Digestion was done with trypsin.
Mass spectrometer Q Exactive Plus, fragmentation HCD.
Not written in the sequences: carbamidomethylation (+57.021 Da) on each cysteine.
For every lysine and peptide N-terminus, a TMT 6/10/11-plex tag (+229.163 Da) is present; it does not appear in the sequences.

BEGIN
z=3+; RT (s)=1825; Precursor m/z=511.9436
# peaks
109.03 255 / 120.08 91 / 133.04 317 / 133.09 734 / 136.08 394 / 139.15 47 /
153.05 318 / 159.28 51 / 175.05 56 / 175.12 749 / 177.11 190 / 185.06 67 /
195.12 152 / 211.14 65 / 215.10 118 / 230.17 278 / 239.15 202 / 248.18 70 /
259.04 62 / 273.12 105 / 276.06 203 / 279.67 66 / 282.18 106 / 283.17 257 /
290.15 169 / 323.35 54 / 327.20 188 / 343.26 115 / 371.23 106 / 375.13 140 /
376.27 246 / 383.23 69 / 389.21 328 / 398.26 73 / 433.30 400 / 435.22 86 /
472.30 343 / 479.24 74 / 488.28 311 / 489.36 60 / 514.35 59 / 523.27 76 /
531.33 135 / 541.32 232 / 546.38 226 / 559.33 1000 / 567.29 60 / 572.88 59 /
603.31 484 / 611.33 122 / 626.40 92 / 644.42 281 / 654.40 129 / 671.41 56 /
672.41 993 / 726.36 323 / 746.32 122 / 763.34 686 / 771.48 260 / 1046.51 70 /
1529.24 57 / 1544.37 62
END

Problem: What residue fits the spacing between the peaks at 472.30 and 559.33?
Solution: The residue matching the gap of 87.03 is serine (S), residue mass 87.03.

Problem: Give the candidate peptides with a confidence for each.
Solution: LESLVCDVVDR
Est. probability: 99%

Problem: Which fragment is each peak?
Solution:
| m/z | ion |
|---|---|
| 133.04 | immonium C(cam) |
| 175.12 | y(1) |
| 215.10 | int DV |
| 230.17 | cleaved tag |
| 273.12 | y(2)-NH3 |
| 276.06 | int CD |
| 290.15 | y(2) |
| 343.26 | b(1) |
| 375.13 | int VCD |
| 389.21 | y(3) |
| 472.30 | b(2) |
| 479.24 | y(8)-H2O++ |
| 488.28 | y(4) |
| 531.33 | a(3) |
| 541.32 | b(3)-H2O |
| 559.33 | b(3) |
| 603.31 | y(5) |
| 644.42 | a(4) |
| 654.40 | b(4)-H2O |
| 672.41 | b(4) |
| 746.32 | y(6)-NH3 |
| 763.34 | y(6) |
| 771.48 | b(5) |

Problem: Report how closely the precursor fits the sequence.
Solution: Calculated m/z 511.9430 implies an error of +1.2 ppm.

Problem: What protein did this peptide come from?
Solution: Asparagine--tRNA ligase, cytoplasmic (NARS, A0A8V0Y952), residues 367 to 377 (not unique: other genes encoding it, 1).

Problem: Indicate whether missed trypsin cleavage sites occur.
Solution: None.

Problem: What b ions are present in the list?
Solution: b1, b2, b3, b4 and b5.